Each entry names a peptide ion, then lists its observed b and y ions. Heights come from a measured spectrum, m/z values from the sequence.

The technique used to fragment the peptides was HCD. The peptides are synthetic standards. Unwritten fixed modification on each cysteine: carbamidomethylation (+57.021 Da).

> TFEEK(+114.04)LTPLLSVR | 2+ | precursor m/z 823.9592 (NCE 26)
175.1190 8 "y1"; 249.1234 13 "b2"; 274.1874 5 "y2"
361.2194 26 "y3"; 378.1660 11 "b3"; 474.3035 9 "y4"
507.2086 10 "b4"; 570.8586 10 "y9 2+"; 635.3799 18 "y10 2+"
684.4403 100 "y6"; 699.9012 38 "y11 2+"; 749.3464 29 "b5"
773.4354 8 "y12 2+"; 785.4880 95 "y7"; 862.4305 38 "b6"
898.5720 70 "y8"; 963.4782 45 "b7"; 1140.7100 26 "y9"
1173.6150 4 "b9"; 1269.7526 15 "y10"; 1286.6991 14 "b10"
1373.7311 2 "b11"; 1398.7950 8 "y11"; 1472.7996 2 "b12"

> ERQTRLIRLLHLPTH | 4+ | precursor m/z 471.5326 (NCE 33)
156.0768 100 "y1"; 257.1244 7 "y2"; 336.1828 4 "b5 2+"
351.8807 2 "b8 3+"; 354.1772 15 "y3"; 449.2669 4 "b7 2+"
472.9564 26 "b11 3+"; 510.6511 33 "b12 3+"; 543.0020 24 "b13 3+"
576.6846 44 "b14 3+"; 640.4015 2 "b10 2+"; 708.9310 7 "b11 2+"
765.4730 7 "b12 2+"

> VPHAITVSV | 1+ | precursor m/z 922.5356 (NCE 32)
197.1284 6 "b2"; 205.1183 3 "y2"; 334.1874 39 "b3"
405.2245 100 "b4"; 518.3085 49 "b5"; 619.3562 33 "b6"
718.4246 20 "b7"; 726.4145 24 "y7"; 805.4567 9 "b8"
823.4672 12 "y8"

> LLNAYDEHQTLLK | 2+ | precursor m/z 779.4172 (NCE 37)
147.1128 57 "y1"; 227.1754 100 "b2"; 260.1969 50 "y2"
341.2183 67 "b3"; 370.2267 4 "y6 2+"; 373.2809 15 "y3"
412.2554 15 "b4"; 434.7480 3 "y7 2+"; 474.3286 31 "y4"
492.2614 6 "y8 2+"; 573.7931 16 "y9 2+"; 575.3188 2 "b5"
602.3872 30 "y5"; 609.3117 21 "y10 2+"; 666.3331 9 "y11 2+"
690.3457 2 "b6"; 722.8752 3 "y12 2+"; 739.4461 41 "y6"
819.3883 4 "b7"; 868.4887 27 "y7"; 956.4472 8 "b8"
983.5156 48 "y8"; 1084.5059 6 "b9"; 1146.5790 36 "y9"
1185.5535 19 "b10"; 1217.6161 17 "y10"; 1298.6376 3 "b11"
1331.6591 22 "y11"

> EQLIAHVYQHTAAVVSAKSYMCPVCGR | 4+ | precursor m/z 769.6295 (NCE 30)
175.1190 31 "y1"; 232.1404 5 "y2"; 258.1085 49 "b2"
294.6497 5 "y5 2+"; 371.1925 21 "b3"; 392.1711 15 "y3"
491.2395 5 "y4"; 588.2922 100 "y5"; 610.3146 8 "b10 2+"
629.2805 18 "y10 2+"; 660.8384 8 "b11 2+"; 665.3184 5 "y18 3+"
696.3569 13 "b12 2+"; 708.3151 13 "y12 2+"; 731.8755 31 "b13 2+"
748.3229 67 "y6"; 757.8492 8 "y13 2+"; 781.4097 18 "b14 2+"
791.4410 5 "b7"; 807.3835 13 "y14 2+"; 841.0681 8 "y22 3+"
842.9020 8 "y15 2+"; 878.4206 31 "y16 2+"; 879.3634 59 "y7"
928.9444 13 "y17 2+"; 940.1365 8 "y25 3+"; 954.5043 5 "b8"
997.4739 18 "y18 2+"; 1042.4268 41 "y8"; 1129.4587 74 "y9"
1143.0348 15 "y20 2+"; 1257.5537 21 "y10"; 1328.5908 8 "y11"
1415.6228 18 "y12"

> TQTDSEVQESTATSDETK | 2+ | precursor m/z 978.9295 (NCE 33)
147.1128 6 "y1"; 230.1135 100 "b2"; 248.1605 19 "y2"
331.1612 20 "b3"; 377.2031 9 "y3"; 446.1881 19 "b4"
492.2300 15 "y4"; 533.2202 9 "b5"; 579.2620 37 "y5"
662.2628 15 "b6"; 680.3098 49 "y6"; 751.3469 39 "y7"
761.3312 13 "b7"; 852.3945 31 "y8"; 889.3898 4 "b8"
939.4266 76 "y9"; 1018.4324 5 "b9"; 1068.4691 65 "y10"
1196.5277 70 "y11"; 1277.5492 4 "b12"; 1295.5962 56 "y12"
1424.6387 13 "y13"; 1511.6708 16 "y14"; 1626.6978 10 "y15"
1727.7454 12 "y16"